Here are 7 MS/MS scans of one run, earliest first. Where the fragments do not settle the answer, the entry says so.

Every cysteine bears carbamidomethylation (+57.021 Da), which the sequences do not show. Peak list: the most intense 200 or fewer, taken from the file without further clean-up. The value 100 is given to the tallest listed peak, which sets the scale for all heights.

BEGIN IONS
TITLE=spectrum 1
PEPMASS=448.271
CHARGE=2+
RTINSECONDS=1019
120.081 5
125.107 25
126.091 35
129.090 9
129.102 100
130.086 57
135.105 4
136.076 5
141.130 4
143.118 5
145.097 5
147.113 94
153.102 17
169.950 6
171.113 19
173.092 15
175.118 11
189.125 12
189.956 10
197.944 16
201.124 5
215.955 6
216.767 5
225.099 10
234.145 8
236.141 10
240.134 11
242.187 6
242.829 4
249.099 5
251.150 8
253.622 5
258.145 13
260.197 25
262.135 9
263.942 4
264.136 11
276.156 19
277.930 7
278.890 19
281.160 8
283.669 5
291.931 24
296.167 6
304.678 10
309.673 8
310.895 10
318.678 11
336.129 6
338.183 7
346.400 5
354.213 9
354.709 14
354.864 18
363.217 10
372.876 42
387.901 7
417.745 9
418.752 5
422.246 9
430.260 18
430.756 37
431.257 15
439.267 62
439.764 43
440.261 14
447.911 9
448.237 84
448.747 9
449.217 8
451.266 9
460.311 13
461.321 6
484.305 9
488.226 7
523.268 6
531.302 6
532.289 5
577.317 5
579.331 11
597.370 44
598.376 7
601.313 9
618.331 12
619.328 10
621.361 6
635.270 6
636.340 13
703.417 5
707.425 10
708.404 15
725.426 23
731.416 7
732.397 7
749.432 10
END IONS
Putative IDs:
* (+42.01)-KQHSLLK, probability 90%
Chemical formula: C40H70N12O11
Monoisotopic mass: 894.5287 Da
Cleavages seen: 6 of 6
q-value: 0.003
Matched peaks: [(129.102, "y1-H2O"), (130.086, "y1-NH3"), (143.118, "a1"), (147.113, "y1"), (171.113, "b1"), (201.124, "internal SL"), (225.099, "internal HS"), (242.187, "y2-H2O"), (253.622, "b4-NH3++"), (260.197, "y2"), (262.135, "b4++"), (281.160, "b2-H2O"), (309.673, "b5-H2O++"), (318.678, "b5++"), (338.183, "internal HSL"), (354.213, "y6-H2O++"), (354.709, "y6-NH3++"), (363.217, "y6++"), (439.267, "parent-H2O++"), (451.266, "internal HSLL"), (460.311, "y4"), (523.268, "b4"), (597.370, "y5"), (598.376, "y5 isotope"), (618.331, "b5-H2O"), (636.340, "b5"), (707.425, "y6-H2O"), (708.404, "y6-NH3"), (725.426, "y6"), (731.416, "b6-H2O"), (732.397, "b6-NH3"), (749.432, "b6")]

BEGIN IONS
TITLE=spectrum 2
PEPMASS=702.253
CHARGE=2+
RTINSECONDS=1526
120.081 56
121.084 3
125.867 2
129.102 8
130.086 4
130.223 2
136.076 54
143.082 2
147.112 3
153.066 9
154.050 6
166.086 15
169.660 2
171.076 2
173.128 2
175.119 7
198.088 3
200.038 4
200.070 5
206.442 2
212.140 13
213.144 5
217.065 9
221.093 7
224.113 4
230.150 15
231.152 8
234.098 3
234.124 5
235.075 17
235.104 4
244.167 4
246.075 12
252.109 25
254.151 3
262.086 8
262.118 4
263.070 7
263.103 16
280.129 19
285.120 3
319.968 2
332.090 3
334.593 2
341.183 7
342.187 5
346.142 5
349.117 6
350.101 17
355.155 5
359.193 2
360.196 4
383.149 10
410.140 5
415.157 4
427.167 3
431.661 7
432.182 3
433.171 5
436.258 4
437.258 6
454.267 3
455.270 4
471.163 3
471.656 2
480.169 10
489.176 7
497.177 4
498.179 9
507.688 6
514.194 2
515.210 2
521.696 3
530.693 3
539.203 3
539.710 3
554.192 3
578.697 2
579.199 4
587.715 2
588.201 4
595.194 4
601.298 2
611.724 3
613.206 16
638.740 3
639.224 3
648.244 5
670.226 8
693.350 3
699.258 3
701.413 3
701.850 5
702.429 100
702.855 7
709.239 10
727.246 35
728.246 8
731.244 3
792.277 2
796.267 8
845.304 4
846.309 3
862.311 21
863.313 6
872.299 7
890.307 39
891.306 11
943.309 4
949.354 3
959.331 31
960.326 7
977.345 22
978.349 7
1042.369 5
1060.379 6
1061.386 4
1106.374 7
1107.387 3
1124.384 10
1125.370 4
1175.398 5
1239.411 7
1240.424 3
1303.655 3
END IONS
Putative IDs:
* GGHMDDGGYSM(+15.99)NF, probability 99%
Chemical formula: C57H78N16O22S2
Monoisotopic mass: 1402.4918 Da
Cleavages seen: 10 of 12
Matched peaks: [(120.081, "immonium F"), (121.084, "immonium F isotope"), (136.076, "immonium Y"), (166.086, "y1"), (217.065, "internal SM(+15.99)-H2O"), (221.093, "internal GY"), (224.113, "a3"), (234.098, "b3-H2O"), (235.075, "internal SM(+15.99)"), (252.109, "b3"), (262.086, "internal M(+15.99)N"), (262.118, "y2-H2O"), (263.103, "y2-NH3"), (280.129, "y2"), (349.117, "internal SM(+15.99)N"), (355.155, "a4"), (383.149, "b4"), (410.140, "y3-NH3"), (427.167, "y3"), (480.169, "b5-H2O"), (489.176, "b10++"), (497.177, "y4-NH3"), (498.179, "b5"), (514.194, "y4"), (595.194, "b6-H2O"), (613.206, "b6"), (670.226, "b7"), (709.239, "b8-H2O"), (727.246, "b8"), (728.246, "b8 isotope"), (862.311, "a9"), (863.313, "a9 isotope"), (872.299, "b9-H2O"), (890.307, "b9"), (891.306, "b9 isotope"), (949.354, "a10"), (959.331, "b10-H2O"), (977.345, "b10"), (978.349, "b10 isotope"), (1060.379, "b11-CH4SO"), (1061.386, "b11-CH4SO isotope"), (1106.374, "b11-H2O"), (1107.387, "b11-H2O isotope"), (1124.384, "b11")]

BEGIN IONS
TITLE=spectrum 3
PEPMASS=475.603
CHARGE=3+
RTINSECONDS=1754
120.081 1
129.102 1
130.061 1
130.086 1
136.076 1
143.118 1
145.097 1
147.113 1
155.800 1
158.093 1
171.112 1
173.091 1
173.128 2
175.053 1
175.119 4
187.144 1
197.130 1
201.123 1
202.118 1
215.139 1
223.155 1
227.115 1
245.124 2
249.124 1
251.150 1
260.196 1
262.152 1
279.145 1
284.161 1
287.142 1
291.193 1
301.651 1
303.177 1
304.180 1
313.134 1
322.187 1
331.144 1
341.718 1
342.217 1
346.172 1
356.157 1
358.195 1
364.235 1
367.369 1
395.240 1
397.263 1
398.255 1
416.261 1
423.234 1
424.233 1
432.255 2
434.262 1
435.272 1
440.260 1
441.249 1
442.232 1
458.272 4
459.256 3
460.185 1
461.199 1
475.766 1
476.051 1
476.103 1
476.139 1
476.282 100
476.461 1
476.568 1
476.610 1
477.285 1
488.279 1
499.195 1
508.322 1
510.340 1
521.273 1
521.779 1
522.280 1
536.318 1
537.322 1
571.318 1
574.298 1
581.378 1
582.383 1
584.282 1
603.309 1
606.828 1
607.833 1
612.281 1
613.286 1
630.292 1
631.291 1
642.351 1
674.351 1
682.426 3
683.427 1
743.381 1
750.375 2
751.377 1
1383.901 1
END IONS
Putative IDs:
* (+42.01)-CKELGITALHIK, probability 85%
Chemical formula: C63H109N17O18S
Monoisotopic mass: 1423.7857 Da
Cleavages seen: 10 of 11
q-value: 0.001
Matched peaks: [(129.102, "y1-H2O"), (130.086, "y1-NH3"), (147.113, "y1"), (175.053, "a1"), (260.196, "y2"), (287.142, "b4++"), (291.193, "y5++"), (313.134, "b2-H2O"), (322.187, "internal ALH"), (331.144, "b2"), (341.718, "y6++"), (342.217, "y6++ isotope"), (364.235, "internal LHI"), (397.263, "y3"), (398.255, "y7++"), (423.234, "internal TALH"), (435.272, "internal ALHI"), (460.185, "b3"), (510.340, "y4"), (574.298, "b10-H2O++"), (581.378, "y5"), (582.383, "y5 isotope"), (612.281, "b5-H2O"), (613.286, "b5-H2O isotope"), (630.292, "b5"), (631.291, "b5 isotope"), (682.426, "y6"), (683.427, "y6 isotope"), (743.381, "b6")]

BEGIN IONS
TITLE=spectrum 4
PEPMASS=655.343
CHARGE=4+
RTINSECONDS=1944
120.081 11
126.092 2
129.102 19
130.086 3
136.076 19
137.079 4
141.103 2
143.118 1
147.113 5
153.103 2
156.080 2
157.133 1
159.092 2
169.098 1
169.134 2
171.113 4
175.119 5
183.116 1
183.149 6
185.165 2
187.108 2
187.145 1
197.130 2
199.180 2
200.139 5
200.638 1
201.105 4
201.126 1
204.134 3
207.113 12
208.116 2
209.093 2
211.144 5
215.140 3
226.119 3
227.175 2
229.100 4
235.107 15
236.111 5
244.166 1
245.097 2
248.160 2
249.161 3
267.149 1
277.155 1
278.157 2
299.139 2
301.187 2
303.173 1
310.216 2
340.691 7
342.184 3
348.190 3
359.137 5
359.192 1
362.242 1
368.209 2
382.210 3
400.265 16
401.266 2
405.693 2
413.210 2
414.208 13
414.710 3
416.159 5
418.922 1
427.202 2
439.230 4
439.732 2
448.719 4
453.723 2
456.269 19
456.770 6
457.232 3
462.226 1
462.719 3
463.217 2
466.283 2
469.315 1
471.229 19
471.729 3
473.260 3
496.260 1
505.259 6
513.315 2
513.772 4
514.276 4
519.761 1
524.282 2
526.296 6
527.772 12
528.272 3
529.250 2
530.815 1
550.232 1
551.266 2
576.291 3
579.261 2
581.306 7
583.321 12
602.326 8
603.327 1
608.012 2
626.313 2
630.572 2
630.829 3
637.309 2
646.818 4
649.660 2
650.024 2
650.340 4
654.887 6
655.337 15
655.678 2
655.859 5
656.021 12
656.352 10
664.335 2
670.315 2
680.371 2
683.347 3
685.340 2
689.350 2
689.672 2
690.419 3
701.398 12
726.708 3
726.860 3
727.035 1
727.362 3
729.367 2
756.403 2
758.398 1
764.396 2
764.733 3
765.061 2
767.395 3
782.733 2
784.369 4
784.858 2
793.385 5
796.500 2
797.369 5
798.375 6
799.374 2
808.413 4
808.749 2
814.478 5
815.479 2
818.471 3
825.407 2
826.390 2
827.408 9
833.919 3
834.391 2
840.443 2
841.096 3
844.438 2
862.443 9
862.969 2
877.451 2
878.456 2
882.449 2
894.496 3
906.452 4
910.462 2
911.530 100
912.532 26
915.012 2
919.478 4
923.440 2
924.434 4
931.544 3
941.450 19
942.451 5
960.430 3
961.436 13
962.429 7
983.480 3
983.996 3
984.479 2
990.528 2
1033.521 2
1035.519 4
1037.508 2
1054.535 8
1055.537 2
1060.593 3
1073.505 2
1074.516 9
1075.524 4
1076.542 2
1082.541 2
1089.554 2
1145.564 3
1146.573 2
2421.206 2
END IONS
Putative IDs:
* GEILARYTTTEKLSINLFM(+15.99)GSEK at M+1, probability 40%
Matched peaks: [(120.081, "immonium F"), (129.102, "y1-H2O"), (130.086, "y1-NH3"), (136.076, "immonium Y"), (137.079, "immonium Y isotope"), (147.113, "y1"), (382.210, "y7-CH4SO++"), (405.693, "y7-NH3++"), (414.208, "y7++"), (414.710, "y7++ isotope"), (439.230, "y8-CH4SO++"), (439.732, "y8-CH4SO++ isotope"), (462.226, "y8-H2O++"), (462.719, "y8-NH3++"), (463.217, "y8-NH3++ isotope"), (471.229, "y8++"), (471.729, "y8++ isotope"), (527.772, "y9++"), (528.272, "y9++ isotope"), (756.403, "y13++"), (827.408, "y7"), (877.451, "y8-CH4SO"), (878.456, "y8-CH4SO isotope"), (923.440, "y8-H2O"), (924.434, "y8-NH3"), (941.450, "y8"), (942.451, "y8 isotope"), (1037.508, "y9-NH3"), (1054.535, "y9"), (1055.537, "y9 isotope")]

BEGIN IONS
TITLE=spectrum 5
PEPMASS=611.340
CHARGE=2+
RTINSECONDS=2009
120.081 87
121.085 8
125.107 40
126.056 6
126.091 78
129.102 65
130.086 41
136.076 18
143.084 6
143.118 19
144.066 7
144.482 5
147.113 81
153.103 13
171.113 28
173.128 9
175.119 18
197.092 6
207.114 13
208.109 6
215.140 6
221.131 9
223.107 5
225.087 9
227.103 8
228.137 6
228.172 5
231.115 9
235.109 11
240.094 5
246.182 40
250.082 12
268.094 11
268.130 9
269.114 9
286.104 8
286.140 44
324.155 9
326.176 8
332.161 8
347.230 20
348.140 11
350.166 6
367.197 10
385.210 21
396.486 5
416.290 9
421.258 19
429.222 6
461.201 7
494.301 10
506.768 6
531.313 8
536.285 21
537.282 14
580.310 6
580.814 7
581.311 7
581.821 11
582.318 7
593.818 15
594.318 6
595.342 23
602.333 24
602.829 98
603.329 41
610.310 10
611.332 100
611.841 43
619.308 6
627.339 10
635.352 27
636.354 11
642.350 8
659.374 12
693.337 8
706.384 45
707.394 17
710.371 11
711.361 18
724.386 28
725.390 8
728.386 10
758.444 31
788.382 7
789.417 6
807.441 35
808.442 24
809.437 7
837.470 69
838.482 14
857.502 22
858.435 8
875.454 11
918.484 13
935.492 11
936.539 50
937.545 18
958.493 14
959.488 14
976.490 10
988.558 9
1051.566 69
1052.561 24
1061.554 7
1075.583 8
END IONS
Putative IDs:
* (+42.01)-KDVLETFTVK, probability 90%
Chemical formula: C56H92N12O18
Monoisotopic mass: 1220.6653 Da
Cleavages seen: 9 of 9
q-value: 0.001
Matched peaks: [(120.081, "immonium F"), (121.085, "immonium F isotope"), (129.102, "y1-H2O"), (130.086, "y1-NH3"), (143.118, "a1"), (147.113, "y1"), (171.113, "b1"), (228.172, "y2-H2O"), (246.182, "y2"), (268.130, "b2-H2O"), (269.114, "b2-NH3"), (286.140, "b2"), (347.230, "y3"), (367.197, "b3-H2O"), (385.210, "b3"), (429.222, "b7-H2O++"), (494.301, "y4"), (595.342, "y5"), (602.333, "parent-H2O++"), (602.829, "parent-NH3++"), (603.329, "parent-NH3++ isotope"), (627.339, "b5"), (706.384, "y6-H2O"), (707.394, "y6-H2O isotope"), (710.371, "b6-H2O"), (711.361, "b6-NH3"), (724.386, "y6"), (725.390, "y6 isotope"), (728.386, "b6"), (837.470, "y7"), (858.435, "b7-NH3"), (875.454, "b7"), (936.539, "y8"), (937.545, "y8 isotope"), (958.493, "b8-H2O"), (959.488, "b8-H2O isotope"), (976.490, "b8"), (1051.566, "y9"), (1052.561, "y9 isotope"), (1075.583, "b9")]

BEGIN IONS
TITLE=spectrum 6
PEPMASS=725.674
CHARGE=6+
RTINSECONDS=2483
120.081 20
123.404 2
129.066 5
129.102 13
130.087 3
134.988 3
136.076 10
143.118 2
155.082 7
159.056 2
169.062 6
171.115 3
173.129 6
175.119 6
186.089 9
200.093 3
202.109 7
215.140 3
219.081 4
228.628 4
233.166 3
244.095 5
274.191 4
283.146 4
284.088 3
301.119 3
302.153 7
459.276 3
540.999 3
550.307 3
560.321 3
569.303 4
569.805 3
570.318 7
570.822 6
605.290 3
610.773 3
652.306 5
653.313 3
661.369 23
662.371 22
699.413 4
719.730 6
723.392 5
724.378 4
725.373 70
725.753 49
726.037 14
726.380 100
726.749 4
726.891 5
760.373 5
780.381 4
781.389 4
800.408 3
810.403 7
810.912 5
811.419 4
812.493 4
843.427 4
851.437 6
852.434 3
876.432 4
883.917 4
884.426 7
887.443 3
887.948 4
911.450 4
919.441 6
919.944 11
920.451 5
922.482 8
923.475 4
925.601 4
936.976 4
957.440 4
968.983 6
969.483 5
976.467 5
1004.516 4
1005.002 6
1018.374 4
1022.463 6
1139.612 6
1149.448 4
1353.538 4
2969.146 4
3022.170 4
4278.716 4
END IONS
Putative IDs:
* GQDMETEAHQNKLEEMINELAVAM(+15.99)TAVKHEQEYMEVR at M+1, probability 85%
Chemical formula: C181H291N51O65S4
Monoisotopic mass: 4346.9916 Da
Cleavages seen: 9 of 36
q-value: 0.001
Matched peaks: [(136.076, "immonium Y"), (169.062, "b2-NH3"), (175.119, "y1"), (186.089, "b2"), (274.191, "y2"), (284.088, "b3-NH3"), (301.119, "b3"), (610.773, "y9++"), (810.403, "y13++"), (810.912, "y13++ isotope"), (811.419, "y13++ 2nd isotope"), (883.917, "y14++"), (884.426, "y14++ isotope"), (887.443, "y15-CH4SO++"), (887.948, "y15-CH4SO++ isotope"), (919.441, "y15++"), (919.944, "y15++ isotope"), (920.451, "y15++ 2nd isotope"), (936.976, "y16-CH4SO++"), (968.983, "y16++"), (969.483, "y16++ isotope")]

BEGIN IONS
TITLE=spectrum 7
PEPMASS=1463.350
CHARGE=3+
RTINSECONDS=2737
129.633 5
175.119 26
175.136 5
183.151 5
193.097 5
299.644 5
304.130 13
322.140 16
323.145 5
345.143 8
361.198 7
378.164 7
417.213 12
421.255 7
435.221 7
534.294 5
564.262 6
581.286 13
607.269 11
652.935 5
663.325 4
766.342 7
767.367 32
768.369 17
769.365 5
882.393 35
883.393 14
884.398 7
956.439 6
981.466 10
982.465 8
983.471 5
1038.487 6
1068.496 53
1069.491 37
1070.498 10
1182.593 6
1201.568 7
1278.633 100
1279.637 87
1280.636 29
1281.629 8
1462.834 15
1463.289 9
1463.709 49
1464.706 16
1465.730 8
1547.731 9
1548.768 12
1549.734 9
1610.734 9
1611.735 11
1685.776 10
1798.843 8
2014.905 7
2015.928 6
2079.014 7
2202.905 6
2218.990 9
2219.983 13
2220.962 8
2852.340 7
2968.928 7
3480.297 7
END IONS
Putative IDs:
* GYTLVEYETYKEAQAAMEGLNGQDLM(+15.99)GQPISVDWCFVR at M+3, probability 75%
* GYTLVEYETYKEAQAAMEGLN(+0.98)GQDLM(+15.99)GQPISVDWCFVR at M+2, probability 5%
* GYTLVEYETYKEAQAAM(+15.99)EGLNGQDLMGQPISVDWCFVR at M+3, probability 5%
Matched peaks, taking the likeliest candidate: [(175.119, "y1"), (193.097, "a2"), (304.130, "b3-H2O"), (322.140, "b3"), (323.145, "b3 isotope"), (417.213, "b4-H2O"), (421.255, "y3"), (435.221, "b4"), (534.294, "b5"), (564.262, "y4-NH3"), (581.286, "y4"), (767.367, "y5"), (768.369, "y5 isotope"), (882.393, "y6"), (883.393, "y6 isotope"), (884.398, "y6 2nd isotope"), (981.466, "y7"), (982.465, "y7 isotope"), (983.471, "y7 2nd isotope"), (1038.487, "b9-H2O"), (1068.496, "y8"), (1069.491, "y8 isotope"), (1070.498, "y8 2nd isotope"), (1278.633, "y10"), (1279.637, "y10 isotope"), (1280.636, "y10 2nd isotope"), (1281.629, "y10 3rd isotope"), (1547.731, "b13"), (1610.734, "y13"), (1611.735, "y13 isotope")]

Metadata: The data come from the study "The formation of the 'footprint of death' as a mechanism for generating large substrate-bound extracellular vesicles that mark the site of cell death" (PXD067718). The specimen is from Homo sapiens. A431 cells treated with ABT-737 plus S63845; FOOD enriched in situ by PBS washes and trypsin/EDTA, lysed; SDS-PAGE, 10 bands per lane, in-gel trypsin digestion; nano-LC C18, Orbitrap Eclipse, positive DDA, HCD. Sample details: strain: A431; treatment: BH3-mimetic cocktail (ABT-737 plus S63845); dose: 2.5 µM ABT-737, 0.5 µM S63845. The proteins underwent trypsin digestion. Mass spectrometer Orbitrap Eclipse, fragmentation HCD.